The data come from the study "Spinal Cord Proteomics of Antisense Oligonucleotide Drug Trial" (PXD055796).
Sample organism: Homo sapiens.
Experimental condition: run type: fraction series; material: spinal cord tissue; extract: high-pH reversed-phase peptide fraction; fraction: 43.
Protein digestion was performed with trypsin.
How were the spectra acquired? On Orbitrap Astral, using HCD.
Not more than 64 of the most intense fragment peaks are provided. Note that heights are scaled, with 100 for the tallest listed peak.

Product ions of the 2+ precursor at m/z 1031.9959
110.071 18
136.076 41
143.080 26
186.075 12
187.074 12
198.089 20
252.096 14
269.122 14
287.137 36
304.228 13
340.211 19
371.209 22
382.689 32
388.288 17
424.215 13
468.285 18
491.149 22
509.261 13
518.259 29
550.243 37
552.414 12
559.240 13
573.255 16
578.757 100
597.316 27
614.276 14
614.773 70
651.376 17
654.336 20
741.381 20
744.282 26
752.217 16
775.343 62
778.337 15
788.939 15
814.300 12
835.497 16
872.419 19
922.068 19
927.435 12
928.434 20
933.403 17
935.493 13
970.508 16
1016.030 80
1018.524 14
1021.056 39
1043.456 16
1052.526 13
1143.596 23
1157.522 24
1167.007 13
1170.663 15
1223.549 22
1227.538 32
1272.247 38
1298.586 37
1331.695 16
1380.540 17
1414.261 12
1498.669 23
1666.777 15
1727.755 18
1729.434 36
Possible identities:
1) [+304.2071]-YEGSGEDGGAAAQSLYIA	moderate
Observed mass: 2061.977 Da
Annotated peaks: Imm-Y = 136.076, b1 = 468.285, b2 = 597.316, b3 = 654.336, b4 = 741.381, b6 = 927.435, b10 = 1227.538, b11 = 1298.586